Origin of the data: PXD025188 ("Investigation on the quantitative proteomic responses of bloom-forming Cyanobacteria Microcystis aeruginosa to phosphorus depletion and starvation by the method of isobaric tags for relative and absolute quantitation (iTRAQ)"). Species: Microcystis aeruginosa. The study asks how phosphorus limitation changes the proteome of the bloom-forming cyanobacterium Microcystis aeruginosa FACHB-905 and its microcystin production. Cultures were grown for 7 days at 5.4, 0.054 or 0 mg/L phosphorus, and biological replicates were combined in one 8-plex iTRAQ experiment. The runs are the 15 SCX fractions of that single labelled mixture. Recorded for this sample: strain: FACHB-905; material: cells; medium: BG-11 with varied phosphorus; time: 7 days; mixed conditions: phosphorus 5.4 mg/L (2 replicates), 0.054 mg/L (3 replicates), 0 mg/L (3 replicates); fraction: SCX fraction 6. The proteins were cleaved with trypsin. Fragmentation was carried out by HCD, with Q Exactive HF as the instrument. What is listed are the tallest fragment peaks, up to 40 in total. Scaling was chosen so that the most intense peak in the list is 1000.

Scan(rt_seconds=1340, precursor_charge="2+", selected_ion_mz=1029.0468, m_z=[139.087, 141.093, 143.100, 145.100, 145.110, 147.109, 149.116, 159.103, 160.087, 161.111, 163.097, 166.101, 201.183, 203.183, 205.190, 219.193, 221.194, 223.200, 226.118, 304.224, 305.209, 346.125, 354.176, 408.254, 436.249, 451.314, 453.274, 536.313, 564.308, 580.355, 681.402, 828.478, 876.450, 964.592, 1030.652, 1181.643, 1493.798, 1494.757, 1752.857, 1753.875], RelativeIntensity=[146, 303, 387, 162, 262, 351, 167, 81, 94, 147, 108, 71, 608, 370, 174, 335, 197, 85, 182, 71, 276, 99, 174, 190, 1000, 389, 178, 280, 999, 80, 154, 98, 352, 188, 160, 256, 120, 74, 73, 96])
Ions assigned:
  451.31 y1 +K[iTRAQ8plex]
  580.36 y2 +E
  681.40 y3 +T
  828.48 y4 +F
  1181.64 y7 +PQQ
  1493.80 y10 +PTN
  436.25 b1 +[iTRAQ8plex]-M
  564.31 b2 +Q
  876.45 b5 +PTN
  408.25 a1
  536.31 a2
  226.12 internal QP
  354.18 internal PQQ
  305.21 tag ion
Hits:
1. [iTRAQ8plex]-MQPTNPQQFTEK[iTRAQ8plex] (prob. 0.99)
PTMs: an iTRAQ 8-plex tag on the N-terminus and an iTRAQ 8-plex tag on K12 | Chemical formula: C76[13C]14H145N23[15N]2O27S | Calculated mass: 2056.0873 Da | Precursor error: -4.0 ppm | Cleavages seen: 7 of 11 | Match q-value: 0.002 | From protein: Chaperone protein ClpB (clpB1, B0JKF2) | Species: Microcystis aeruginosa | Observed mass: 2056.079 Da